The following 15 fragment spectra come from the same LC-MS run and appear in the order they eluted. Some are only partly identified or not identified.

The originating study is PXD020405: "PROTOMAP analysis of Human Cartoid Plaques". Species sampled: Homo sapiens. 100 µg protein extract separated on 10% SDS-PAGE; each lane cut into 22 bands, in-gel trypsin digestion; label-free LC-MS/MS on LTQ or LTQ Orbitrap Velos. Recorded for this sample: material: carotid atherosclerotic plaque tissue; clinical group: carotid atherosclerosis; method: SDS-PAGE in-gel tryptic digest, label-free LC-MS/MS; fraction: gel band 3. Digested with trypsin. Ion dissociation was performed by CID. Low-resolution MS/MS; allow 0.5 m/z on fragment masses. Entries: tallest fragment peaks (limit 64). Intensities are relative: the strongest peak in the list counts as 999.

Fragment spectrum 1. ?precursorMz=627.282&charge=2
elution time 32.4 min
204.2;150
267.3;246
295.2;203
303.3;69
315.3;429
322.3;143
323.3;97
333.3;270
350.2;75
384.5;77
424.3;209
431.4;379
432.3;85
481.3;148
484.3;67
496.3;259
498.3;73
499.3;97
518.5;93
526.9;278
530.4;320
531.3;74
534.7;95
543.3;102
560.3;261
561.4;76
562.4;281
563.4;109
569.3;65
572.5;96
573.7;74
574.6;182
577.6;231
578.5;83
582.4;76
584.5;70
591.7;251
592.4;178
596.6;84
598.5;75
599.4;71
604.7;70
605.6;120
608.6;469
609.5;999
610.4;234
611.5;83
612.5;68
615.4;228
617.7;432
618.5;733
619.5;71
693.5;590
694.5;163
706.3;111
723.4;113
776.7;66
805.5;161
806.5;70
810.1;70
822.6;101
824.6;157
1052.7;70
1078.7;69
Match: AENNMYVQQR selected as M+1
Probability correct: 0.50
Lower-ranked matches: AENN(+0.98)MYVQQR (prob. 0.25); AEN(+0.98)NMYVQQR (prob. 0.15)
Marked peaks under the best match:
303.3  y2
315.3  b3
431.4  y3
432.3  y3 isotope
526.9  y8++
530.4  y4
531.3  y4 isotope
543.3  b5-NH3
560.3  b5
561.4  b5 isotope
582.4  y9-H2O++
591.7  y9++
617.7  prec-H2O++
693.5  y5
694.5  y5 isotope
723.4  b6
805.5  b7-NH3
806.5  b7-NH3 isotope
822.6  b7
824.6  y6
1052.7  y8
1078.7  b9

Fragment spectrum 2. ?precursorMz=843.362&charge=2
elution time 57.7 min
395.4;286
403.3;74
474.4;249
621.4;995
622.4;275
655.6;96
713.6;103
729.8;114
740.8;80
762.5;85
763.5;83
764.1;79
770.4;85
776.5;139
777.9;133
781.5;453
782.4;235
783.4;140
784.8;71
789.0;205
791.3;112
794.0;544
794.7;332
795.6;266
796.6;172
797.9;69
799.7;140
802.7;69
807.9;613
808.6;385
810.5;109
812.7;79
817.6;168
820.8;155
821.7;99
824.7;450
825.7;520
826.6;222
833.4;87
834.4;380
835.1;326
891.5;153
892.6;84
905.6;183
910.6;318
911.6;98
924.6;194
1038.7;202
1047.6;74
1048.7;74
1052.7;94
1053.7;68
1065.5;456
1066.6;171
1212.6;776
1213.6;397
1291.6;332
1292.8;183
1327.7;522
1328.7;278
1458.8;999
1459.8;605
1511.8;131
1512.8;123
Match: VKMDC(+71.04)QEC(+57.02)PEGYR
Probability correct: 0.90
Marked peaks:
395.4  y3
474.4  b4
621.4  y5
622.4  y5 isotope
655.6  y10-H2O++
776.5  b6
781.5  y6
782.4  y6 isotope
794.0  y12++
834.4  prec-H2O++
905.6  b7
910.6  y7
911.6  y7 isotope
1038.7  y8
1047.6  b8-H2O
1065.5  b8
1066.6  b8 isotope
1212.6  y9
1213.6  y9 isotope
1291.6  b10
1292.8  b10 isotope
1327.7  y10
1328.7  y10 isotope
1458.8  y11
1459.8  y11 isotope
1511.8  b12
1512.8  b12 isotope

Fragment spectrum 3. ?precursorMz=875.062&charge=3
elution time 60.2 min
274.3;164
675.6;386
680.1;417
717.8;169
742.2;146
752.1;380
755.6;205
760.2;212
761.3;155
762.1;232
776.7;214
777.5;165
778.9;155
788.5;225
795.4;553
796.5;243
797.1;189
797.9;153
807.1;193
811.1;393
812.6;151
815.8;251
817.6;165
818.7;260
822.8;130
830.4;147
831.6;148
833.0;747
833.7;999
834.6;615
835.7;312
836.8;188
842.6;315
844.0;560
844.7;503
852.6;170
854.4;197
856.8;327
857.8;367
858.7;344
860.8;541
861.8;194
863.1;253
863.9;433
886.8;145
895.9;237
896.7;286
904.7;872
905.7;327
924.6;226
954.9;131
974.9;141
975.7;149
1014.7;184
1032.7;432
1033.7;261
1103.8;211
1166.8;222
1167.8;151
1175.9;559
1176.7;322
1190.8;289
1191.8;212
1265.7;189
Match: GLKEQC(+57.02)TGGC(+71.04)C(+57.02)PASAQAGTGQTDVR
Probability correct: 0.65
Marked peaks:
274.3  y2
675.6  y6
680.1  y14++
717.8  b13++
752.1  b14-H2O++
760.2  y15++
776.7  y7
817.6  b7
818.7  y23+++
833.7  y8
834.6  y8 isotope
860.8  b16++
904.7  y9
905.7  y9 isotope
924.6  b18++
954.9  y19++
1014.7  y10-H2O
1032.7  y10
1033.7  y10 isotope
1103.8  y11
1166.8  b23-H2O++
1175.9  b23++
1190.8  y12
1191.8  y12 isotope
1265.7  b11

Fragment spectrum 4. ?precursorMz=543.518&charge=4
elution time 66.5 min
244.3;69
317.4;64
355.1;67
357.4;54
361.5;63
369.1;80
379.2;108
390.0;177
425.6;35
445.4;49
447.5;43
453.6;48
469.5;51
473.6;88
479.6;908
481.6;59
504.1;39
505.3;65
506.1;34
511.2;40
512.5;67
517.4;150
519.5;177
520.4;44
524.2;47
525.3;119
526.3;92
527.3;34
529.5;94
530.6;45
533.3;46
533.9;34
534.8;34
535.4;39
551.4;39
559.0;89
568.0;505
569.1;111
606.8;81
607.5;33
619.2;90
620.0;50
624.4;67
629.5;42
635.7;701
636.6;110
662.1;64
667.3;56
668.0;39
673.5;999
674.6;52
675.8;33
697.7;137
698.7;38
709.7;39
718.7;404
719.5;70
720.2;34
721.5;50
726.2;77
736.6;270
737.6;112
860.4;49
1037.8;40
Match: unidentified

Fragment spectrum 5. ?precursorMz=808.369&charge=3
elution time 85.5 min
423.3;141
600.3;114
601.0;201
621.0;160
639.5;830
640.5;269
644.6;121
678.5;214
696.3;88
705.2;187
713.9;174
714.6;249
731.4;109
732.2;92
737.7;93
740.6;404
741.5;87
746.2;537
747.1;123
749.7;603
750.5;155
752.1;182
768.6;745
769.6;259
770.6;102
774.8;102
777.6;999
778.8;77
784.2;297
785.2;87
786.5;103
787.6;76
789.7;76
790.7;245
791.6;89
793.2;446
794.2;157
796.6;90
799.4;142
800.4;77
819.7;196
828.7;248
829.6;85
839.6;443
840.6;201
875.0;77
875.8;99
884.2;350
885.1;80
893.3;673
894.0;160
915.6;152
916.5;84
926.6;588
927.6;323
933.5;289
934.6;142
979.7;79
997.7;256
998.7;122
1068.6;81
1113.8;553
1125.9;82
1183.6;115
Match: unknown

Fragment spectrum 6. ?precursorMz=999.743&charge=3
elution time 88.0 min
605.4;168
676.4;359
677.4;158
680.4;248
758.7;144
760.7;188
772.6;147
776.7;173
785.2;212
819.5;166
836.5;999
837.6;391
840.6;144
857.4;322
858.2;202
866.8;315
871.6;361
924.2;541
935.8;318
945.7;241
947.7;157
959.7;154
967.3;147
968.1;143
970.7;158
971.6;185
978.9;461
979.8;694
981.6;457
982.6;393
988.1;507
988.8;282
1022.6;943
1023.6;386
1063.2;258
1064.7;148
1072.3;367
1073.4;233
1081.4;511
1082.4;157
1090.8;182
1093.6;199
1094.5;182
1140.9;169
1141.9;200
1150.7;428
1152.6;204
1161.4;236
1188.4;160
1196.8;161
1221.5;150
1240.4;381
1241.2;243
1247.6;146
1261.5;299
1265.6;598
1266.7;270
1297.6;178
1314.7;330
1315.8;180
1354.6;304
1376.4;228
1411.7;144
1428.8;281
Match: GRLN(+0.98)M(+15.99)QTGATEDDYYDGAWC(+57.02)AEDDAR
Probability correct: 0.55
Lower-ranked matches: GRLNM(+15.99)QTGATEDDYYDGAWC(+57.02)AEDDAR selected as M+1 (prob. 0.20); GRLNM(+15.99)Q(+0.98)TGATEDDYYDGAWC(+57.02)AEDDAR (prob. 0.15)
Deamidation and a 13C precursor both add about 1 Da.
Marked peaks under the best match:
605.4  y5
676.4  y6
677.4  y6 isotope
776.7  b14-H2O++
819.5  y7-NH3
836.5  y7
837.6  y7 isotope
866.8  b15++
988.8  b18++
1022.6  y8
1023.6  y8 isotope
1090.8  y19++
1093.6  y9
1150.7  y10
1152.6  b20-H2O++
1188.4  b21-H2O++
1247.6  y11-H2O
1265.6  y11
1266.7  y11 isotope
1411.7  y12-NH3
1428.8  y12

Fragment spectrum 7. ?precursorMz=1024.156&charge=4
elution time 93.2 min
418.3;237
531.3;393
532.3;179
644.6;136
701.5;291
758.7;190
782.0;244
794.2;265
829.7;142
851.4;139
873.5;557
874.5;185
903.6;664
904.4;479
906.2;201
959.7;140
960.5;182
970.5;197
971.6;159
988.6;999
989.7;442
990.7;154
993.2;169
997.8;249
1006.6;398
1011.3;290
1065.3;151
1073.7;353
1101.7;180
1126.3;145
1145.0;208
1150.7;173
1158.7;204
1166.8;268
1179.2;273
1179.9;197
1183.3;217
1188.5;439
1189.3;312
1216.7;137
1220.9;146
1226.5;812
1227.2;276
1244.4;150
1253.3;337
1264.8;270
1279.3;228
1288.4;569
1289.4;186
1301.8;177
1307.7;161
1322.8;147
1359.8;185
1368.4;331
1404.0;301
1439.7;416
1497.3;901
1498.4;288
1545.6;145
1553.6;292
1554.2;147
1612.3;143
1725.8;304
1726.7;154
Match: C(+57.02)DNC(+57.02)PYNHNPDQADTDNN(+0.98)GEGDAC(+57.02)AADIDGDGILNER
Probability correct: 0.35
Lower-ranked matches: C(+57.02)DNC(+57.02)PYNHN(+0.98)PDQADTDNNGEGDAC(+57.02)AADIDGDGILNER (prob. 0.20); C(+57.02)DNC(+57.02)PYN(+0.98)HNPDQADTDNNGEGDAC(+57.02)AADIDGDGILNER (prob. 0.15); C(+57.02)DN(+0.98)C(+57.02)PYNHNPDQADTDNNGEGDAC(+57.02)AADIDGDGILNER (prob. 0.10)
Same sequence; the site is what is uncertain.
Marked peaks under the best match:
418.3  y3
531.3  y4
532.3  y4 isotope
644.6  y5 or y12++
701.5  y6
758.7  b12++
794.2  b13++
851.4  b14++
873.5  y8
874.5  y8 isotope
959.7  b16++
970.5  y9-H2O
988.6  y9
989.7  y9 isotope
1073.7  b18++
1101.7  y10
1166.8  b20++
1216.7  y11
1253.3  b22++
1288.4  b23++
1359.8  b24-H2O++
1368.4  b24++
1404.0  b25++
1439.7  b26++
1497.3  b27++
1553.6  b28++
1725.8  b32++

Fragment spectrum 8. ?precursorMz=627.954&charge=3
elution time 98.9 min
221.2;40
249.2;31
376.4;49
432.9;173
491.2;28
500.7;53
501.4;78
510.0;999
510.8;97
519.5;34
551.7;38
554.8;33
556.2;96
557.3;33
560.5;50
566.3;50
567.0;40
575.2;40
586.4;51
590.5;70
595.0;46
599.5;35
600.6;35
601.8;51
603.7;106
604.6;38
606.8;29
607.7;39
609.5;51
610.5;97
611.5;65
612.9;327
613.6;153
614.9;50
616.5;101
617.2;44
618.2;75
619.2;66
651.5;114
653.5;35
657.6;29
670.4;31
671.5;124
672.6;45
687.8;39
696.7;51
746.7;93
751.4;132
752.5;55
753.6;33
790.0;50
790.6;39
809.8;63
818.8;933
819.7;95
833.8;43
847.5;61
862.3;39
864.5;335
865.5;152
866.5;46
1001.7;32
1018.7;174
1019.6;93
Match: none found

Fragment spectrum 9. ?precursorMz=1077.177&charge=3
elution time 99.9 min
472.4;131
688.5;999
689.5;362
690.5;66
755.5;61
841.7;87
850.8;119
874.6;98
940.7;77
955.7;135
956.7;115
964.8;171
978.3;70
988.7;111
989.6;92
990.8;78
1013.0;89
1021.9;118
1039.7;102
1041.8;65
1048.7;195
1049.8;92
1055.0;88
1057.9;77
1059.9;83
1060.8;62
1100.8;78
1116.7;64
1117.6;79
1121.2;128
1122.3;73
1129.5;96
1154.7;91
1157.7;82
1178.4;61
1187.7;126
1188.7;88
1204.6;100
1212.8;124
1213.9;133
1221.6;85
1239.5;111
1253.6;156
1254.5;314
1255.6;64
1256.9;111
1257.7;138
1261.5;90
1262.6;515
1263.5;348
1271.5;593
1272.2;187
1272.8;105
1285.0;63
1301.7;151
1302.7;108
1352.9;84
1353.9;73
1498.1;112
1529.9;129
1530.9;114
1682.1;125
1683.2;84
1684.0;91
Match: QKQEEESLGQVTDQVEVNAQNSVPDEEAK selected as M+1
Probability correct: 0.20
Lower-ranked matches: QKQEEESLGQVTDQ(+0.98)VEVNAQNSVPDEEAK (prob. 0.20); QKQEEESLGQ(+0.98)VTDQVEVNAQNSVPDEEAK (prob. 0.15); Q(+0.98)KQEEESLGQVTDQVEVNAQNSVPDEEAK (prob. 0.10)
Marked peaks under the best match:
688.5  y6
689.5  y6 isotope
755.5  b6-NH3
841.7  b15-H2O++ or b7-H2O
850.8  b15++
874.6  y8
955.7  b17-H2O++ or b8-NH3
964.8  b17++
988.7  y9
1021.9  b18++
1100.8  y20++
1116.7  y10
1121.2  b20++
1129.5  y21++
1157.7  b10
1178.4  b21++
1187.7  y11
1188.7  y11 isotope
1212.8  b22-H2O++
1221.6  b22++
1256.9  b11
1262.6  b23-H2O++ or b23-NH3++
1271.5  b23++
1301.7  y12
1302.7  y12 isotope
1529.9  y14
1530.9  y14 isotope

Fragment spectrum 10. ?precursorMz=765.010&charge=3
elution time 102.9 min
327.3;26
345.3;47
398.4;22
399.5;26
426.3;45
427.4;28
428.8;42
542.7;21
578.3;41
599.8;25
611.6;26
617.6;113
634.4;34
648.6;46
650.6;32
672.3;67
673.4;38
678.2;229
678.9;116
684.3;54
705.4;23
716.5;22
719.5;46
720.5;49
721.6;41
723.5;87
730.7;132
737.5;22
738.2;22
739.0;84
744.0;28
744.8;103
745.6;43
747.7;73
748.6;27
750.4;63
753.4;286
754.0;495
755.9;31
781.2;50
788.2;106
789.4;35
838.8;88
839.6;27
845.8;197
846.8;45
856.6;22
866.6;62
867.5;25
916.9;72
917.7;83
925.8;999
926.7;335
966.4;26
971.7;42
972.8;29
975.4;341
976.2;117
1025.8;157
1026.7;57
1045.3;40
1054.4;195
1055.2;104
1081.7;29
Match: WGTVC(+57.02)DDNFNIDHASVIC(+57.02)R(+14.02)
Probability correct: 0.75
Lower-ranked matches: WGTVC(+57.02)DDNFNID(+14.02)HASVIC(+57.02)R (prob. 0.10)
Same sequence; the site is what is uncertain.
Marked peaks under the best match:
542.7  y9++
617.6  y15+++
730.7  y12++
788.2  y13++ or b13++
845.8  y14++
856.6  y7
925.8  y15++
975.4  y16++
1025.8  y17++
1054.4  y18++

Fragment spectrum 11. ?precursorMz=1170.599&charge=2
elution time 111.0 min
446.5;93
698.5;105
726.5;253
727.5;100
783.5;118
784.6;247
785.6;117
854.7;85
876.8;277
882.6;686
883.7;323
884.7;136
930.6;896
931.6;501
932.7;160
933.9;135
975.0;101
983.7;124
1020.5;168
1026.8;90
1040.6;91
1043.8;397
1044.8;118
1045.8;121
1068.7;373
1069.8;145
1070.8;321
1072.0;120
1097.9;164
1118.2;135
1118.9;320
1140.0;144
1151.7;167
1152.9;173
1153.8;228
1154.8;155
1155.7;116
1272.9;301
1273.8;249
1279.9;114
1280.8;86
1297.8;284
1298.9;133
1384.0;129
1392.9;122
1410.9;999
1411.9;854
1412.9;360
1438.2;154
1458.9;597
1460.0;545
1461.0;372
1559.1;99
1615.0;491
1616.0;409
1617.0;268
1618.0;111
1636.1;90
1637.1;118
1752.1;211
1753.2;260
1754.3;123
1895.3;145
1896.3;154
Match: SITC(+71.04)IHGVWTQLPQC(+57.02)VAIDK
Probability correct: 0.70
Marked peaks:
446.5  y4
698.5  a6
726.5  b6
727.5  b6 isotope
783.5  b7
876.8  y15++
882.6  b8
883.7  b8 isotope
930.6  y8
931.6  y8 isotope
983.7  b17++
1040.6  a9
1043.8  y9
1044.8  y9 isotope
1068.7  b9
1069.8  b9 isotope
1070.8  y18++
1097.9  b19++
1151.7  b10-H2O
1153.8  y10-H2O
1272.9  y11
1273.8  y11 isotope
1297.8  b11
1298.9  b11 isotope
1392.9  b12-H2O
1410.9  b12
1411.9  b12 isotope
1458.9  y12
1460.0  y12 isotope
1615.0  y14
1616.0  y14 isotope
1636.1  b14
1752.1  y15
1753.2  y15 isotope

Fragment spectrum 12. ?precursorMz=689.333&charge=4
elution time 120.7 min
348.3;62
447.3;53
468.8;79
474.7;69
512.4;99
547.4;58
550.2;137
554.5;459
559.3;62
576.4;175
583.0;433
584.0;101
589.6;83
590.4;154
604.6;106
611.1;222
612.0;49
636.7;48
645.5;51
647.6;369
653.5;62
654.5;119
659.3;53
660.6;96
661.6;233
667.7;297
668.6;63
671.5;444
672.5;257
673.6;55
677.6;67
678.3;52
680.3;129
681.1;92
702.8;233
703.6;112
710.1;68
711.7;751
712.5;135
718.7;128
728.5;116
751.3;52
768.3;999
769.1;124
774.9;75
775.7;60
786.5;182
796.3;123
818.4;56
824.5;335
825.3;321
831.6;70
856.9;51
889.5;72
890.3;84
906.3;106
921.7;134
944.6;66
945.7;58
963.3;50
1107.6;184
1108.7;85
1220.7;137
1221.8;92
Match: VSVLC(+71.04)QENYLIQEGEEITC(+57.02)KDGR
Probability correct: 0.35
Marked peaks:
512.4  y13+++
550.2  y14+++
554.5  y9++ or b9++
583.0  y10++
604.6  y15+++
611.1  b10++
647.6  y11++
667.7  b11++
711.7  y12++
768.3  y13++
786.5  y19+++
796.3  b13++
824.5  y14++ or b14++
831.6  y7-H2O
856.9  y21+++
906.3  y15++
963.3  y16++
1107.6  y9 or b9
1220.7  b10
1221.8  b10 isotope

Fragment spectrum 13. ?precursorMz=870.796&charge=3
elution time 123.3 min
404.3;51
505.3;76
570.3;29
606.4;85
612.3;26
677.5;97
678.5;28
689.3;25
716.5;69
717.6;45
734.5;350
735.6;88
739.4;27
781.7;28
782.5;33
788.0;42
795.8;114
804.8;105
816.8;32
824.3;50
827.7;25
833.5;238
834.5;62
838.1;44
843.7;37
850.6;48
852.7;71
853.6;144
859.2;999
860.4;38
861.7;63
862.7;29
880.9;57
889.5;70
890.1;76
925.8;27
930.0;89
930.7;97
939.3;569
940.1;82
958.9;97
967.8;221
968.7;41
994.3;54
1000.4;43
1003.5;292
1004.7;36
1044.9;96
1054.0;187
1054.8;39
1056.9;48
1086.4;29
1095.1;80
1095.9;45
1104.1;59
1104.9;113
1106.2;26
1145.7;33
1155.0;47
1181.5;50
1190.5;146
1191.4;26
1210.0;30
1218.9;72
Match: GC(+71.04)PAVLPIDHVYGTLGIVGATTTQR
Probability correct: 0.70
Marked peaks:
404.3  y3
505.3  y4
606.4  y5
677.5  y6
678.5  y6 isotope
734.5  y7
735.6  y7 isotope
804.8  b15++
833.5  y8
834.5  y8 isotope
889.5  b17++
930.0  b18-H2O++
939.3  b18++
967.8  b19++
1044.9  b21-H2O++
1054.0  b21++
1095.1  b22-H2O++
1104.1  b22++
1106.2  y21++
1190.5  y23++

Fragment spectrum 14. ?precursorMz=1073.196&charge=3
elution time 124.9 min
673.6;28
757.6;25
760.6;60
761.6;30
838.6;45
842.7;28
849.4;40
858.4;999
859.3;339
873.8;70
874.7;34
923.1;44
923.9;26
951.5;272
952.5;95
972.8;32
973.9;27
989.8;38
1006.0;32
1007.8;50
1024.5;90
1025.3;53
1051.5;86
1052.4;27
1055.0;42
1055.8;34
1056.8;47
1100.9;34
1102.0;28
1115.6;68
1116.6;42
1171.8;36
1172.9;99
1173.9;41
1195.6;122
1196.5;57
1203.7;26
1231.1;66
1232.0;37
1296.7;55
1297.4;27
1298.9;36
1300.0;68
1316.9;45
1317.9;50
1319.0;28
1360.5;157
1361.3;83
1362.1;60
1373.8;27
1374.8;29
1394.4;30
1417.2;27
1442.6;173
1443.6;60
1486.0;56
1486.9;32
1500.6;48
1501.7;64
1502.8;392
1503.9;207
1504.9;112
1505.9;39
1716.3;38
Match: ANQAIQMAC(+57.02)QSLGEPGC(+57.02)TQ(+0.98)AQVLSAATIVAK
Probability correct: 0.80
Lower-ranked matches: ANQAIQMAC(+57.02)QSLGEPGC(+57.02)TQAQ(+0.98)VLSAATIVAK (prob. 0.10)
Same sequence; the site is what is uncertain.
Marked peaks under the best match:
673.6  y7
757.6  b7
760.6  y8
761.6  y8 isotope
858.4  y17++
873.8  y9
874.7  y9 isotope
923.1  y18++
951.5  y19++
972.8  y10
1100.9  y11
1102.0  y11 isotope
1171.8  y12
1172.9  b22++
1195.6  y23++
1203.7  b11
1296.7  y25++
1316.9  b12
1360.5  y26++
1373.8  b13
1442.6  b28-H2O++
1502.8  b14
1503.9  b14 isotope

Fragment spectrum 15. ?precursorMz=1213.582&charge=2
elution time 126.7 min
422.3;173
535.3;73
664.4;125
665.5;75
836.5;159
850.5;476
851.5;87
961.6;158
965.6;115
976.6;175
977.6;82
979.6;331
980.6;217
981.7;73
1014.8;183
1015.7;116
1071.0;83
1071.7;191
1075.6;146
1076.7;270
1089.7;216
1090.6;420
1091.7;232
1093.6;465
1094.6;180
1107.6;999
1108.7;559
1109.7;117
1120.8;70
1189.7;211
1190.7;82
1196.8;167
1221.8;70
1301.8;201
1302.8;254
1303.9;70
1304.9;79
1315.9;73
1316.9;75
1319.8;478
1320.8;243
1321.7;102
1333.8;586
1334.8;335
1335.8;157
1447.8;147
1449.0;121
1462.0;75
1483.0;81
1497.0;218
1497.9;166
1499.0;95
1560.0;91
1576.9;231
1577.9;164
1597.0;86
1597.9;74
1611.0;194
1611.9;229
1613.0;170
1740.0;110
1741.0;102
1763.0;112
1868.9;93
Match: VSVLC(+57.02)QENYLIQEGEEITC(+71.04)K
Probability correct: 0.70
Marked peaks:
422.3  y3
535.3  y4
664.4  y5
850.5  y7
851.5  y7 isotope
961.6  y8-H2O
979.6  y8
980.6  y8 isotope
1014.8  y16++
1075.6  b9-H2O
1076.7  b9-NH3
1089.7  y9-H2O
1090.6  y9-NH3
1091.7  y9-NH3 isotope
1093.6  b9
1094.6  b9 isotope
1107.6  y9
1108.7  y9 isotope
1120.8  y18++
1189.7  b10-NH3
1190.7  b10-NH3 isotope
1301.8  b11-H2O
1302.8  b11-NH3
1303.9  b11-NH3 isotope
1315.9  y11-H2O
1316.9  y11-NH3
1319.8  b11
1320.8  b11 isotope
1333.8  y11
1334.8  y11 isotope
1447.8  b12
1449.0  b12 isotope
1497.0  y12
1497.9  y12 isotope
1576.9  b13
1577.9  b13 isotope
1611.0  y13
1611.9  y13 isotope
1740.0  y14
1741.0  y14 isotope
1763.0  b15